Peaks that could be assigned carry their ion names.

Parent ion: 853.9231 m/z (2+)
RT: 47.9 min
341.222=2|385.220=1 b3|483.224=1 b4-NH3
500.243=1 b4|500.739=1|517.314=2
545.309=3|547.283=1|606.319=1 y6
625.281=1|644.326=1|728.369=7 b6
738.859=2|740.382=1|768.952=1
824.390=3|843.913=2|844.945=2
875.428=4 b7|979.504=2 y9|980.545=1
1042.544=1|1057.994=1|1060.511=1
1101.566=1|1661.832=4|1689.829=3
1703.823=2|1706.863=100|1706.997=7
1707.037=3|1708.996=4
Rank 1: RLDDIDFPEGPFGTK
Reliability: 0.90
Elemental formula: C77H115N19O25
Monoisotopic mass: 1705.8312 Da
Error: +0.3 ppm
Bond coverage: 5 of 14
Residues whose order the peaks leave open: R1-D3, I5-D6, P8-E9, G10-K15

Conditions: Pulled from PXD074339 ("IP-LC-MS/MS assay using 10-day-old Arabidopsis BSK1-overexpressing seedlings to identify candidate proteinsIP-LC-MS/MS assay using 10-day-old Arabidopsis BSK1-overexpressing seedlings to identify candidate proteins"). Sampled organism(s): Arabidopsis thaliana. The sample: material: seedlings; time: 10 days; extract: anti-GFP immunoprecipitation. Protein digestion was performed with trypsin. Run on timsTOF Pro, fragmented with CID.